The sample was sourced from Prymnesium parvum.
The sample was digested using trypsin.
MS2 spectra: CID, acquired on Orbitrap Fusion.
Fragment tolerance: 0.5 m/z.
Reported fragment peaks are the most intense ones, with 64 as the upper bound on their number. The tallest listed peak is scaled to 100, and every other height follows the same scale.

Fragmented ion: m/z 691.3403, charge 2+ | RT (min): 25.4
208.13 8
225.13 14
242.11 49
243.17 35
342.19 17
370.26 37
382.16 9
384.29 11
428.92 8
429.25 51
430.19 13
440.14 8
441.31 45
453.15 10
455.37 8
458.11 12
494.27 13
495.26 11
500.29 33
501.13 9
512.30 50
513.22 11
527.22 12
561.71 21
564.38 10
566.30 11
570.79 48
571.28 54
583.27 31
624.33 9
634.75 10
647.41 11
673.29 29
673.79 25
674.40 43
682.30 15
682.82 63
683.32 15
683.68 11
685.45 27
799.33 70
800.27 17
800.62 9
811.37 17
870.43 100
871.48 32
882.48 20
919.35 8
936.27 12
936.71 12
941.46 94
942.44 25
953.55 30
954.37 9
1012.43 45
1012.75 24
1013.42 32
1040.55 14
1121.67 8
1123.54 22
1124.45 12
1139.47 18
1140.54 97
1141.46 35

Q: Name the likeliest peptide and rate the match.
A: LQQAAANNAASVSH (confidence 99%)

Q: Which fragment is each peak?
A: 225.13: b2-17 or y2-18, 242.11: b2, 243.17: y2, 342.19: y3 or a3, 370.26: b3, 429.25: y4, 430.19: y4 isotope, 441.31: b4, 494.27: b5-18, 500.29: y5, 501.13: y5 isotope, 512.30: b5, 513.22: b5 isotope, 566.30: b6-17, 570.79: y12^2, 571.28: y6, 583.27: b6, 634.75: y13^2, 682.82: parent-18^2, 685.45: y7, 799.33: y8, 800.27: y8 isotope, 811.37: b8, 870.43: y9, 871.48: y9 isotope, 882.48: b9, 941.46: y10, 942.44: y10 isotope, 953.55: b10, 954.37: b10 isotope, 1012.43: y11, 1040.55: b11, 1121.67: b12-18, 1123.54: y12-17, 1124.45: y12-17 isotope, 1139.47: b12, 1140.54: y12, 1141.46: y12 isotope

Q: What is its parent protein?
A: EF-hand domain-containing protein (AB1Y20_002306, A0AB34J8S7), residues 158 to 171.

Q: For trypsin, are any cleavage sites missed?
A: Missed cleavages: none.

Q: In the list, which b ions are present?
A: b2, b3, b4, b5, b6, b8, b9, b10, b11 and b12.

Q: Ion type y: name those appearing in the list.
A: y2, y4, y5, y6, y7, y8, y9, y10, y11, y12 and y13.